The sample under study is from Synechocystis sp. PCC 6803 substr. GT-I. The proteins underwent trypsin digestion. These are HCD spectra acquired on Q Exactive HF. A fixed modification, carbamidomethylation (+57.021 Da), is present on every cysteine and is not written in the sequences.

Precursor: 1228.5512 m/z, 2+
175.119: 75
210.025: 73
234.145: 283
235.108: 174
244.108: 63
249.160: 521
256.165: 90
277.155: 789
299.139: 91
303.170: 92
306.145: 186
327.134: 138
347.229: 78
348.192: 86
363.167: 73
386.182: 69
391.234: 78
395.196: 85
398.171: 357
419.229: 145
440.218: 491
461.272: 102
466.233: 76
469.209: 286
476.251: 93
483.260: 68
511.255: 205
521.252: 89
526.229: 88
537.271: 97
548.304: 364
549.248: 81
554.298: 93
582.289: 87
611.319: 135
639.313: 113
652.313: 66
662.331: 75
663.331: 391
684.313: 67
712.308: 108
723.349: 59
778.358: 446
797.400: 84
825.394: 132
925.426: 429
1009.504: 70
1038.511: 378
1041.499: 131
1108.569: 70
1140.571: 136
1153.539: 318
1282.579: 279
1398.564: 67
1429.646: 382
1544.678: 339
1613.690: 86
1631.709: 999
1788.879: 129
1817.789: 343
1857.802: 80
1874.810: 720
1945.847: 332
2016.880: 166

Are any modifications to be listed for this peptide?
No, none.

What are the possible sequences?
#1 IYYAAGWSDFEDLFDDSNISK, very high

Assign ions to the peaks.
234.145 y2 | 235.108 int(YA) | 244.108 int(GW) | 249.160 a2 | 277.155 b2 | 299.139 int(YY-CO) | 306.145 int(YAA) | 327.134 int(YY) | 347.229 y3 | 363.167 int(YAAG) | 386.182 int(AAGW) | 398.171 int(YYA) | 440.218 b3 | 461.272 y4 | 469.209 int(YYAA) | 483.260 a4 | 511.255 b4 | 548.304 y5 | 554.298 a5 | 582.289 b5 | 611.319 a6 | 639.313 b6 | 663.331 y6 | 778.358 y7 | 797.400 a7 | 825.394 b7 | 925.426 y8 | 1038.511 y9 | 1153.539 y10 | 1282.579 y11 | 1429.646 y12 | 1544.678 y13 | 1613.690 y14-H2O | 1631.709 y14 | 1817.789 y15 | 1874.810 y16 | 1945.847 y17 | 2016.880 y18

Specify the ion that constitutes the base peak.
The ion at m/z 1631.709 is y14, corresponding to the last 14 residues (SDFEDLFDDSNISK), charge 1+.

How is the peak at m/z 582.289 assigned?
The peak at m/z 582.289 belongs to b5, i.e. the first 5 residues (IYYAA), charge 1+.

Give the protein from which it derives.
Sll0051 protein (sll0051, Q55162), residues 102 to 122.